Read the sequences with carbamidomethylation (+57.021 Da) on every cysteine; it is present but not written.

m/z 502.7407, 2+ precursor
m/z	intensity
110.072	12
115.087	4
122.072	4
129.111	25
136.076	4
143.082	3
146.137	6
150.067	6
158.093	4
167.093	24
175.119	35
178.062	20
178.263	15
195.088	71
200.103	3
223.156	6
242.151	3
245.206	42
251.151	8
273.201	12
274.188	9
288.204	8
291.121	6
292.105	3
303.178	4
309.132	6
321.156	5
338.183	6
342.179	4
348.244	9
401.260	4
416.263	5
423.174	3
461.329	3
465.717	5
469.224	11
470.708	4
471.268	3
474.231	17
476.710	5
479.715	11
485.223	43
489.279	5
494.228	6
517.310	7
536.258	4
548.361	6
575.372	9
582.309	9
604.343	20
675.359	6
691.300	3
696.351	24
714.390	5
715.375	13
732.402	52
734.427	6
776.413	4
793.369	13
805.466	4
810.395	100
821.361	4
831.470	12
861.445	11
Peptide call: GHNNLMYR
ID confidence: 99%
Not ruled out: -
Modified residues: none | Formula: C42H65N15O12S | Calculated mass: 1003.4658 Da | Cleavages seen: 7 of 7 | Measured neutral mass: 1003.467 Da
Annotated peaks: 175.119 y1 +R, 338.183 y2 +Y, 469.224 y3 +M, 582.309 y4 +L, 696.351 y5 +N, 810.395 y6 +N, 474.231 y7^2+ +H, 195.088 b2 +GH, 309.132 b3 +N, 423.174 b4 +N, 536.258 b5 +L, 158.093 y1-NH3, 321.156 y2-NH3, 793.369 y6-NH3, 465.717 y7-NH3^2+, 291.121 b3-H2O, 292.105 b3-NH3, 167.093 a2, 494.228 parent-NH3^2+, 342.179 internal NNL, 110.072 immonium H, 136.076 immonium Y

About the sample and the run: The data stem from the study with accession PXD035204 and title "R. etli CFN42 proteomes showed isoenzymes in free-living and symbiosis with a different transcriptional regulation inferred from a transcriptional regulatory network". The analysed material came from Rhizobium etli CFN 42. The sample: strain: CFN42; material: free-living cells; setting: free-living culture; time: 6 h growth; medium: minimal medium with ammonium chloride and succinate. Cleavage enzyme: trypsin. Precursors were fragmented using HCD; instrument: LTQ.